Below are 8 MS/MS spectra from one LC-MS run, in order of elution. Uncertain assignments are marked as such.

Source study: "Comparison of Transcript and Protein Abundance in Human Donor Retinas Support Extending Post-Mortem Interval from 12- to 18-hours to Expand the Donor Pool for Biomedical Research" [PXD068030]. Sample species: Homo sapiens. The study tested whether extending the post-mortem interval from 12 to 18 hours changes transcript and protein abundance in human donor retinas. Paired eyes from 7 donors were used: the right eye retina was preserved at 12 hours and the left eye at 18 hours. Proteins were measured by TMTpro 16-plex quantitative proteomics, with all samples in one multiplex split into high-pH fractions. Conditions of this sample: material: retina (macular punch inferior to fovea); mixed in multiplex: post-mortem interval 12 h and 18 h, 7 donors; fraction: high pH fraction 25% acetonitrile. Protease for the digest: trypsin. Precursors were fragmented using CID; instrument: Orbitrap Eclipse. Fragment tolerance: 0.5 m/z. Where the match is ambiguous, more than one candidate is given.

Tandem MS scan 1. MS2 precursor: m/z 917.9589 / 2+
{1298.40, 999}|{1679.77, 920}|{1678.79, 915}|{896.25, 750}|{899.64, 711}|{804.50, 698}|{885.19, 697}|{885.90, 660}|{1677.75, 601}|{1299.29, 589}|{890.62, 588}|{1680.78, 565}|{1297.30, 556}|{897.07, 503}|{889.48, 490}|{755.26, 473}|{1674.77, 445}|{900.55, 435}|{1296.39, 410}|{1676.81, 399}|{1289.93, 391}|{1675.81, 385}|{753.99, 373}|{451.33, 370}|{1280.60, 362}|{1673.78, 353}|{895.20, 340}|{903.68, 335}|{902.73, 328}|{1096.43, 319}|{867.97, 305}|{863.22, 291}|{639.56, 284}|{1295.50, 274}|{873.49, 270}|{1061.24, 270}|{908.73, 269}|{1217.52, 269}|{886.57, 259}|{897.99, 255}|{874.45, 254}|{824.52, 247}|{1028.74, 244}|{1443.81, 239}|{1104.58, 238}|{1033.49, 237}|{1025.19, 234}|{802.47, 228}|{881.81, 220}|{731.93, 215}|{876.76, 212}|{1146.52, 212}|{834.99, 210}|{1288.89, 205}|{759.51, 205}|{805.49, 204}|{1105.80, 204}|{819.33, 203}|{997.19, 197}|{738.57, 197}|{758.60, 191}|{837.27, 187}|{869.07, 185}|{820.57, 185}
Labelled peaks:
1280.60: y12
1443.81: y13 +Y
873.49: b5
1146.52: b7 +C[+57.0215]L
1217.52: b8 +A
802.47: y8 or b4
1033.49: b6 or y10
908.73: precursor-H2O^2
Possible peptides: {"[+304.2071]-SYSC[+57.0215]AC[+57.0215]LASGSVLR": "85%", "another sequence or form": "15%"}
Organism: Homo sapiens; Residues whose order the peaks leave open: S3-A5, C6-L7, S9-R14

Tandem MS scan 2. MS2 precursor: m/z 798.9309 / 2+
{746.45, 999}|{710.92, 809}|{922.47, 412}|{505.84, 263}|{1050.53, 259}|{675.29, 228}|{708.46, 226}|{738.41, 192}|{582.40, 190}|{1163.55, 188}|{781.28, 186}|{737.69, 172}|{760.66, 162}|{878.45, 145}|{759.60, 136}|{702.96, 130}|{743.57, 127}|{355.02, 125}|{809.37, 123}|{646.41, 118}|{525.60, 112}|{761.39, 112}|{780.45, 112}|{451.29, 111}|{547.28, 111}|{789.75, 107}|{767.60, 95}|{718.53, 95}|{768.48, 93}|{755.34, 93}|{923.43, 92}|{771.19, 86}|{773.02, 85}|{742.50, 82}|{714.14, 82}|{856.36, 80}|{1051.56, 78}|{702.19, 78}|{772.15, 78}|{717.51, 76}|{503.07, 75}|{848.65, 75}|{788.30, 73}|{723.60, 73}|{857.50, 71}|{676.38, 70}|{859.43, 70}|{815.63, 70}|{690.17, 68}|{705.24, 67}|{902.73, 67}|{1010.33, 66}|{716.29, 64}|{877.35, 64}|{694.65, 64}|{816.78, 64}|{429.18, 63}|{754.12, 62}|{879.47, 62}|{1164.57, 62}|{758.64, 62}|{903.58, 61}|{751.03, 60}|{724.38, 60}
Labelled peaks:
547.28: y5
675.29: y7 +GA
788.30: y8 +I
859.43: y9 +A
738.41: b4
809.37: b5 +A
922.47: b6 +I
1050.53: b8 +GA
1163.55: b9 +L
789.75: precursor-H2O^2
676.38: y7 isotope
923.43: b6 isotope
1051.56: b8 isotope
1164.57: b9 isotope
Possible peptides: {"[+304.2071]-FQSAAIGALQEAS": "90%"}
Residues whose order the peaks leave open: F1-A4, G7-A8, Q10-S13

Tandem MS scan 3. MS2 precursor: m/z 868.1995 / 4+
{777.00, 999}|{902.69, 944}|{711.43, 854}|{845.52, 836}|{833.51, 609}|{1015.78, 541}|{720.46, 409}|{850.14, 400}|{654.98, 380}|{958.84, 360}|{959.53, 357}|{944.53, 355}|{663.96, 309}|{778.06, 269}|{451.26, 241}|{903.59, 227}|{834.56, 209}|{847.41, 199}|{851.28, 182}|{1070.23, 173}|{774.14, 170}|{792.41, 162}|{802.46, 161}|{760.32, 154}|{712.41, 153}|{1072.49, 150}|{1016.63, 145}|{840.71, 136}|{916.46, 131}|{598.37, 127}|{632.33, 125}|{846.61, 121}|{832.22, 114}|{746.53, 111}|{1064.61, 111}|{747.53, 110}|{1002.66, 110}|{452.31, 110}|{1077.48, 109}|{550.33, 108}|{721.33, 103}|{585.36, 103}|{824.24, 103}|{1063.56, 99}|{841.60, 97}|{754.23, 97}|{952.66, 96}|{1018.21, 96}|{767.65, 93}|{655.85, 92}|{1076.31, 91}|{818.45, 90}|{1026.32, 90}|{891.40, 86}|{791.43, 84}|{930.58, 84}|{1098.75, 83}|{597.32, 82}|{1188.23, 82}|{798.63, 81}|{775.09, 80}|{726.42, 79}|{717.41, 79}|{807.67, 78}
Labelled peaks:
632.33: y5
760.32: y6 +Q
916.46: y8 +GV
1063.56: y9 +F
902.69: y16^2
958.84: y17^2 +L
1015.78: y18^2 +L
Possible peptides: {"[+304.2071]-QQQTFC[+57.0215]QTLLLSPEAQVEFGVQQEISR with an M+1 precursor": "90%"}
Organism: Homo sapiens; Residues whose order the peaks leave open: Q1-L9, S12-E18, G20-V21, Q23-R27

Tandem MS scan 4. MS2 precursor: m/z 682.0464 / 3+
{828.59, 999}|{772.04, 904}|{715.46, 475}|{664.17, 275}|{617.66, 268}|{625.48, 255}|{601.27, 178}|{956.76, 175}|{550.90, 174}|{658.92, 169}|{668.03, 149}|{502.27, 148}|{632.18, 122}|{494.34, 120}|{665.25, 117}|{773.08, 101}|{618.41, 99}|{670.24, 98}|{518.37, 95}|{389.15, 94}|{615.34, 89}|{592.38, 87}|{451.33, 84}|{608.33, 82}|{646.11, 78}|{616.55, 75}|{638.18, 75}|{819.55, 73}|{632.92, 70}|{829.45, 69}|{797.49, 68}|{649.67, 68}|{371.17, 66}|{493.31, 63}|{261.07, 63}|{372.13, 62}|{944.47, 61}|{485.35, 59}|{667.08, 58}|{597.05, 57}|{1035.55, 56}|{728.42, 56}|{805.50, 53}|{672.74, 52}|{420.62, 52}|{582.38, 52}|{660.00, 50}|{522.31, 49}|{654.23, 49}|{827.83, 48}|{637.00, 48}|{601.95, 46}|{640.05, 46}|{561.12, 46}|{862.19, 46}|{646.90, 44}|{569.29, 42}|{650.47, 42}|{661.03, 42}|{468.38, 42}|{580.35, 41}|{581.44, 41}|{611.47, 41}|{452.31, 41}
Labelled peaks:
261.07: y2 +QN
389.15: y3 +Q
502.27: y4 +I
615.34: y5 +L
728.42: y6 +L
944.47: y8 +TD
494.34: b7^2
550.90: b8^2 +L
601.27: b9^2 +T
658.92: b10^2 +D
715.46: b11^2 +L
772.04: b12^2 +L
828.59: b13^2 +I
956.76: b15^2 +QQ
371.17: y3-H2O
592.38: b9-H2O^2
Possible peptides: {"[+304.2071]-APVNTAELTDLLIQQN": "90%"}
Organism: Homo sapiens; Residues whose order the peaks leave open: A1-E7

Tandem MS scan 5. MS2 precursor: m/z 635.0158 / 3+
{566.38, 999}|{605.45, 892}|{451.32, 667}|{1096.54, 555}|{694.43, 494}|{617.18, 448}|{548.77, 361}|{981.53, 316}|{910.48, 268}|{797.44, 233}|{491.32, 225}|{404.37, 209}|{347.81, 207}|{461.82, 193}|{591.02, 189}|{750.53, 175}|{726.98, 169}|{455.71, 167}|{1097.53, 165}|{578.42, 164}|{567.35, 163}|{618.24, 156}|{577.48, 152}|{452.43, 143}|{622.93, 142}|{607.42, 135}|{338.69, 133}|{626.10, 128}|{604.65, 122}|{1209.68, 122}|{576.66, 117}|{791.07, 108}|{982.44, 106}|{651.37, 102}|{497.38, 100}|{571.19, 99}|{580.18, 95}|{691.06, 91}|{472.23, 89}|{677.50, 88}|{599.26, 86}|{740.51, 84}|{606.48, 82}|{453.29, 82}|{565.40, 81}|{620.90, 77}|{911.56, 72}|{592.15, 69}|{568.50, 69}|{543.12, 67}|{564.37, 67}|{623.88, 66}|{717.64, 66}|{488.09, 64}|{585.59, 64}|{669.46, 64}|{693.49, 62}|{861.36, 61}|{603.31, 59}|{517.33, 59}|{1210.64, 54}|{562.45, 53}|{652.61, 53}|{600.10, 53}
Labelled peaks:
451.32: y1 +K[+304.2071]
566.38: y2 +D
694.43: y3 +Q
347.81: y3^2
461.82: y5^2 +DL
497.38: y6^2 +A
750.53: y10^2
517.33: b2 +[+304.2071]-VL
797.44: b4 +C[+47.9847]E
910.48: b5 +L
455.71: b5^2
981.53: b6 +A
491.32: b6^2
1096.54: b7 +D
548.77: b7^2
1209.68: b8 +L
605.45: b8^2
669.46: b9^2 +Q
726.98: b10^2 +D
404.37: b1 or y4^2
452.43: y1 isotope
567.35: y2 isotope
911.56: b5 isotope
982.44: b6 isotope
1097.53: b7 isotope
1210.64: b8 isotope
Possible peptides: {"[+304.2071]-VLC[+47.9847]ELADLQDK[+304.2071]": "85%", "another sequence or form": "15%"}
Organism: Homo sapiens; Residues whose order the peaks leave open: C3-E4

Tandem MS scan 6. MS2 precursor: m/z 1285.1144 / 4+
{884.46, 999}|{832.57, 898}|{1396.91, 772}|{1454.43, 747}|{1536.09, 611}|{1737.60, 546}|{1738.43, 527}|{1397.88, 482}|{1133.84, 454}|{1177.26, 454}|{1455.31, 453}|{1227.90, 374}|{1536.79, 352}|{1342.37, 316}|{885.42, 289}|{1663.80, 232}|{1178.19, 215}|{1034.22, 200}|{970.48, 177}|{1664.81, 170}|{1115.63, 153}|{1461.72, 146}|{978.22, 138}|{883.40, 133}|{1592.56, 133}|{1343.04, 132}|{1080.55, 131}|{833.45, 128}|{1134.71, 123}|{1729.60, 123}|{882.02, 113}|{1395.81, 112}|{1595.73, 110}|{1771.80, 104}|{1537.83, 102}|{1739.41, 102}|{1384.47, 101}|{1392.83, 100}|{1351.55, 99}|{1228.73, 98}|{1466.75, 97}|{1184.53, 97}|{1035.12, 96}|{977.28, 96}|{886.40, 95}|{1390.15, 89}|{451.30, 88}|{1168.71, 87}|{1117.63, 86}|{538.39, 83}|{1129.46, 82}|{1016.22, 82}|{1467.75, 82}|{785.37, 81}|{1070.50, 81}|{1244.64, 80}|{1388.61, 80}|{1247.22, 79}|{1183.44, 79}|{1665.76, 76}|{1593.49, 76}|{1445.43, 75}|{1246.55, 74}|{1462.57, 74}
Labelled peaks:
451.30: y1 +K[+304.2071]
538.39: y2 +S
883.40: y5 +SEE
970.48: y6 +S
1117.63: y7 +F
1351.55: y9 +SF
1663.80: y12 +PSQ
832.57: y12^2
882.02: y13^2 +V
1133.84: y17^2
1177.26: y18^2 +S
1227.90: y19^2 +T
1396.91: y22^2 +PQI
1454.43: y23^2 +D
1536.09: y24^2 +Y
1592.56: y25^2 +I
1771.80: y28^2 +NDE
785.37: b4
884.46: b5 +V
1080.55: b7 +PV
1395.81: b10 +SDL
1466.75: b11 +A
1595.73: b12 +E
1034.22: b16^2
1115.63: b17^2 +Y
1342.37: b21^2
1392.83: b22^2 +T
1737.60: b28^2
1246.55: y8-H2O
1461.72: y10-H2O
1445.43: y23-H2O^2
885.42: b5 isotope
1462.57: y10-H2O isotope
1467.75: b11 isotope
1664.81: y12 isotope
Possible peptides: {"[+304.2071]-FSMDVPVSDLAENDEIYDPQITSPYENVPSQSFFSSEESK[+304.2071] with an M+1 precursor": "85%", "another sequence or form": "15%"}
Organism: Homo sapiens; Residues whose order the peaks leave open: F1-D4, P6-V7, S8-L10, N13-E15, P19-I21, P24-N27, P29-Q31, S32-F33, S36-E38

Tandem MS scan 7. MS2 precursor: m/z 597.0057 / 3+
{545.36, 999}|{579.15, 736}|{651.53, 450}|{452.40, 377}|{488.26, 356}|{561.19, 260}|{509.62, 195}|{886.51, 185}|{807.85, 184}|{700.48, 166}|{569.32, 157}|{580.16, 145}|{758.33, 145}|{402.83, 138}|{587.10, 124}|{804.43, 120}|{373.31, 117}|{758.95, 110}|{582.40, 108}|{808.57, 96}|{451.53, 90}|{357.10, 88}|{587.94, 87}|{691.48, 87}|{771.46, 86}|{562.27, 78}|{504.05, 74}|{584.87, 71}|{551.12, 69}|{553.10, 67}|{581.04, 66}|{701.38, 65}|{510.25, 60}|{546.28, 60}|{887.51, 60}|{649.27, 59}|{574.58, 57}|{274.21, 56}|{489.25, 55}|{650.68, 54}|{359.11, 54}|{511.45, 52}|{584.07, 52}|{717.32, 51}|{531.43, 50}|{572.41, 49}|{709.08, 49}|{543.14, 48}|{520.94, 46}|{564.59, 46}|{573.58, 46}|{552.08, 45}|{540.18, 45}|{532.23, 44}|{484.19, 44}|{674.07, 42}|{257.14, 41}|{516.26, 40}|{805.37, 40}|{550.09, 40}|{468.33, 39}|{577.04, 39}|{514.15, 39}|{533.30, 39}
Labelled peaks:
274.21: y2 +VR
373.31: y3 +V
488.26: y4 +D
700.48: y6 +VL
771.46: y7 +A
886.51: y8 +D
691.48: b4
804.43: b5 +L
402.83: b5^2
452.40: b6^2 +V
545.36: b8^2 +DA
651.53: b10^2 +VL
758.33: b12^2 +DV
807.85: b13^2 +V
257.14: y2-NH3
489.25: y4 isotope
701.38: y6 isotope
805.37: b5 isotope
887.51: y8 isotope
Possible peptides: {"[+304.2071]-EGAELVDAVLDVVR": "90%"}
Residues whose order the peaks leave open: E1-E4, V9-L10

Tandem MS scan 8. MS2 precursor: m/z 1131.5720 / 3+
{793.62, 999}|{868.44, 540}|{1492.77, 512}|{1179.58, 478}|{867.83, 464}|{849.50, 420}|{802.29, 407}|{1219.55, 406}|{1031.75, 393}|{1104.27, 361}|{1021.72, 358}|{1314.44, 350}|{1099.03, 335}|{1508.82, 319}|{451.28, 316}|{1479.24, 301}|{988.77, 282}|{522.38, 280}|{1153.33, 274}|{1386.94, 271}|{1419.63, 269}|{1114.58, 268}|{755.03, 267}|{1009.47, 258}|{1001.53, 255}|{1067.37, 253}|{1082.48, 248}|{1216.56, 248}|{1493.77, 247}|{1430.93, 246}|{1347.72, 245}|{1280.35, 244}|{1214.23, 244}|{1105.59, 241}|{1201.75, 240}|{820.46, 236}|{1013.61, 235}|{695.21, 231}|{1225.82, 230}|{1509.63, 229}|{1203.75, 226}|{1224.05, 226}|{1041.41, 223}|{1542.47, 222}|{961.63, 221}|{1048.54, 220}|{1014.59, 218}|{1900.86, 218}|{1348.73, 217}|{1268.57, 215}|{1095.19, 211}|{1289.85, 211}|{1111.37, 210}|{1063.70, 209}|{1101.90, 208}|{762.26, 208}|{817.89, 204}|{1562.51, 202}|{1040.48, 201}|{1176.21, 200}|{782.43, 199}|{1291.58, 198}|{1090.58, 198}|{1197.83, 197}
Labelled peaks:
451.28: y1 +K[+304.2071]
522.38: y2 +A
1040.48: y6
1508.82: y10
755.03: y10^2
820.46: y11^2 +M
1001.53: b6
1219.55: b8 +SM
1419.63: b10 +AE
1201.75: b8-H2O
802.29: b12-H2O^2
867.83: b13-H2O^2
1492.77: a11
1509.63: y10 isotope
Possible peptides: {"[+304.2071]-NQLDIISMAETTMMPEEIELEM[+15.9949]AK[+304.2071] with an M+1 precursor": "70%", "[+304.2071]-NQLDIISMAETTMM[+15.9949]PEEIELEMAK[+304.2071] with an M+1 precursor": "10%", "another sequence or form": "20%"}
Positional isomers that this scan does not fully resolve.